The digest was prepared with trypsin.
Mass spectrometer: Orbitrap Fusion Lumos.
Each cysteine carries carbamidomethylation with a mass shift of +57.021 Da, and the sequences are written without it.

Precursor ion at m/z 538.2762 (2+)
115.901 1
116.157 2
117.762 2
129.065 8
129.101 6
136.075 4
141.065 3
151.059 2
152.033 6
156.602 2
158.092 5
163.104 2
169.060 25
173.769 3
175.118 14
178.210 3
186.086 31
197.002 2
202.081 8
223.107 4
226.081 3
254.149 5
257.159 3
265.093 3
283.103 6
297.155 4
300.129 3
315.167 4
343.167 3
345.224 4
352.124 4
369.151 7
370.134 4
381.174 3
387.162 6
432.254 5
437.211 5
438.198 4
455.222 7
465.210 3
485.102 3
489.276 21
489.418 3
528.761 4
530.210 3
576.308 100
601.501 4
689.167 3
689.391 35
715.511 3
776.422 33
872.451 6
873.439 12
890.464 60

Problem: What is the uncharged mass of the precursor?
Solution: It is 1074.538 Da, since (m/z − 1.00728) × 2 gives that value.

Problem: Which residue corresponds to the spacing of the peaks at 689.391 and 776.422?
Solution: The gap comes to 87.031. The residue that fits is serine (S), residue mass 87.032.

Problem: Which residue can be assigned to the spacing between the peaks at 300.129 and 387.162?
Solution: Difference 87.033, in line with serine (S) (residue mass 87.032).

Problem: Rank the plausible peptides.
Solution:
1. GQNSISGSAVR, probability 99%

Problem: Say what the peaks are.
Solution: a2 = 158.09, b2-NH3 = 169.06, y1 = 175.12, b2 = 186.09, int(NS) = 202.08, y2-NH3 = 257.16, b3-NH3 = 283.10, int(NSI-H2O) = 297.16, b3 = 300.13, int(NSI) = 315.17, y3 = 345.22, b4-H2O = 369.15, b4-NH3 = 370.13, b4 = 387.16, y4 = 432.25, y5 = 489.28, y6 = 576.31, y7 = 689.39, y8 = 776.42, y9-H2O = 872.45, y9-NH3 = 873.44, y9 = 890.46

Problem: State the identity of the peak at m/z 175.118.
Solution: The annotation at m/z 175.118 is y1, which stands for the last residue (R), charge 1+.